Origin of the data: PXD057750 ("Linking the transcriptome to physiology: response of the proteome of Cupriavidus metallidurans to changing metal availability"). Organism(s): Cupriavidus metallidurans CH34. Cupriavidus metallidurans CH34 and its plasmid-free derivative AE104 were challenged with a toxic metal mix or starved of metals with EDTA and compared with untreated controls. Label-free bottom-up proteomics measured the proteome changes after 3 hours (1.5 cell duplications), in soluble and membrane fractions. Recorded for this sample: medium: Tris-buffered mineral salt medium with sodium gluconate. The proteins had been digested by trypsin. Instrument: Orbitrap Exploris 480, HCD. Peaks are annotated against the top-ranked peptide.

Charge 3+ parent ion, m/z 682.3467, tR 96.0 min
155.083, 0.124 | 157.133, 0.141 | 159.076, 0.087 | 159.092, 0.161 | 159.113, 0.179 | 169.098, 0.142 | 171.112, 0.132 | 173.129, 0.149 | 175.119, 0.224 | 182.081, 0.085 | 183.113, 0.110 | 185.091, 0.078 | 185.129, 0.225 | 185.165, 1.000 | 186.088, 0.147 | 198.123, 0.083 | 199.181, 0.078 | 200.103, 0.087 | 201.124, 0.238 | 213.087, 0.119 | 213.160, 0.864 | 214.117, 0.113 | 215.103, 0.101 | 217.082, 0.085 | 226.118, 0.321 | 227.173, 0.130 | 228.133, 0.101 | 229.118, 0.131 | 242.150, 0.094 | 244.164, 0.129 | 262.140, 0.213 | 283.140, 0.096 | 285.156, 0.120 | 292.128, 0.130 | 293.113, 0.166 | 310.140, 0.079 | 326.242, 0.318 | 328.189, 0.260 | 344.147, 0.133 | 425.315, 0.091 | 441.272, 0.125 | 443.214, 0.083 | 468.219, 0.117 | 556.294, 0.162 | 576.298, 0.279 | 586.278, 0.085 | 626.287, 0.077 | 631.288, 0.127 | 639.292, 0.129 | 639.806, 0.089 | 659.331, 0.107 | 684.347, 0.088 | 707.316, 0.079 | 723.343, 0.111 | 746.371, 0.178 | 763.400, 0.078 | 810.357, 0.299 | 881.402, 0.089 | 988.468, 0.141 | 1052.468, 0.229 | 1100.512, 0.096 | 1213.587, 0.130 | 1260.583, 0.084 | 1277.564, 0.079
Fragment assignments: 185.17 a2 | 213.16 b2 | 262.14 y2 | 283.14 internal-PQG | 326.24 b3 | 328.19 internal-LVD | 344.15 internal-DLD | 425.32 b4 | 441.27 internal-LLVD | 443.21 internal-VDLD | 468.22 internal-PQGNA | 576.30 y6 | 639.29 y13^2+ | 659.33 y7-CH4SO | 723.34 y7 | 746.37 y8-CH4SO | 810.36 y8 | 881.40 y9 | 988.47 y11-CH4SO | 1052.47 y11 | 1213.59 y13-CH4SO | 1277.56 y13
Match: VLLVDLDPQGNASM(+15.99)GSGIDK
Match confidence: almost certain, 99%
Modified residues: oxidation on M14 | Monoisotopic mass: 2044.0147 Da | Error: +1.8 ppm | Explained intensity: 49% | Backbone bonds with an ion: 10 of 19 | Protein's organism: Cupriavidus metallidurans | Residues the ladder does not order: V1-L2, D5-D7, P8-Q9, G10-N11, G15-I18, D19-K20